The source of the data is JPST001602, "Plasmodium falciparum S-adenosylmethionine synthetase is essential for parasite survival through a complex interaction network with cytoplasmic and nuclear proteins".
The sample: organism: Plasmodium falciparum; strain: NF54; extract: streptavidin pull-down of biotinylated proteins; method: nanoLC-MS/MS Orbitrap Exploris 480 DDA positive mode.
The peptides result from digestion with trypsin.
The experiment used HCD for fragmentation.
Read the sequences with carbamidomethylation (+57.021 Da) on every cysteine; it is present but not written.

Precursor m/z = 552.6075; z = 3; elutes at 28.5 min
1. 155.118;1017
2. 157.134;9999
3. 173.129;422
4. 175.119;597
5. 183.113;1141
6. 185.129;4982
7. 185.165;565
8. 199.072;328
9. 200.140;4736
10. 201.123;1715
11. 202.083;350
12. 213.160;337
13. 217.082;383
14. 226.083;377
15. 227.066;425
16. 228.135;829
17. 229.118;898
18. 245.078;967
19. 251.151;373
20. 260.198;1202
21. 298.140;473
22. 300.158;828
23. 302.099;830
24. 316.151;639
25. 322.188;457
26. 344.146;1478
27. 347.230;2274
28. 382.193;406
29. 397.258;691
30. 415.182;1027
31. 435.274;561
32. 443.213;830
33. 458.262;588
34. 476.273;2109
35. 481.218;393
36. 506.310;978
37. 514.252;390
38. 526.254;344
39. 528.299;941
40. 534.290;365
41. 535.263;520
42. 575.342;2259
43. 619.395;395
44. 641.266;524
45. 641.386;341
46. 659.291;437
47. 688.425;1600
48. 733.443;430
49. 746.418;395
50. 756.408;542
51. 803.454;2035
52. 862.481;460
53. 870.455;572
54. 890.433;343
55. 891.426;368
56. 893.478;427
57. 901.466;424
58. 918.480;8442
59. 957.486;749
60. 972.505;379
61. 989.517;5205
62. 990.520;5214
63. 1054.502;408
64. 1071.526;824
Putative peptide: NIEDINSNDIMHIK (0.90)
Mods: none | Theoretical neutral mass: 1654.7985 Da | Error: +1.3 ppm | Intensity explained: 15% | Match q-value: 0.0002 | Measured neutral mass: 1654.801 Da | Order taken from the database: N1-I2, E3-I5, I13-K14
Interpreted peaks: 260.198 (y2); 397.258 (y3); 528.299 (y4); 641.386 (y5); 756.408 (y6); 870.455 (y7); 957.486 (y8); 1071.526 (y9); 228.135 (b2); 1054.502 (y9-NH3); 200.140 (a2)